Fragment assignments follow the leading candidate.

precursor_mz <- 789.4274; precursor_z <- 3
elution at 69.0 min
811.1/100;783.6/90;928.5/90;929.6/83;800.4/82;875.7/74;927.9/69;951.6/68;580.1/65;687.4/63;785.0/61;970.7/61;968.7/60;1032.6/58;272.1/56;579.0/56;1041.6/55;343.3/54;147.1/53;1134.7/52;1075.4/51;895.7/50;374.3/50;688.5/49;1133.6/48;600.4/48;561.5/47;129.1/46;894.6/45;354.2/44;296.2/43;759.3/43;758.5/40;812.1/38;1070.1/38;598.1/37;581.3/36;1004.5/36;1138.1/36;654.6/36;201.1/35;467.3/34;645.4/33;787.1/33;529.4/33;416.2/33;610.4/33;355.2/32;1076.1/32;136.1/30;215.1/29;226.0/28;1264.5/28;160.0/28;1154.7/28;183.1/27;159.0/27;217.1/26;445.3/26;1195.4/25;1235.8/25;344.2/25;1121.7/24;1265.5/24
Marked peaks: 272.1 -> y2, 529.4 -> y4, 600.4 -> y5, 687.4 -> y6, 800.4 -> y7, 928.5 -> y8, 1041.6 -> y9, 1154.7 -> y10, 811.1 -> y14++, 579.0 -> y15+++, 968.7 -> y17++, 1032.6 -> y18++, 1076.1 -> y19++, 783.6 -> prec-H2O+++
Suggested sequence: QSSQDSLPQKIIIQLSAQEPR
Match probability: 0.99
Modifications: none; Elemental formula: C101H172N30O35; Calculated mass: 2365.2601 Da; Explained intensity: 29%; Residues the ladder does not order: Q1-S2, D5-S6, P8-I11, Q18-E19, P20-R21

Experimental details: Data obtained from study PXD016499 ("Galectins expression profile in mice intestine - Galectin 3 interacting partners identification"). Taxon: Mus musculus. Experimental condition: strain: C57BL/6; material: jejunum enterocytes. The proteins had been digested by trypsin. Ion dissociation was performed by HCD. Expect fragment mass errors of up to 0.5 m/z.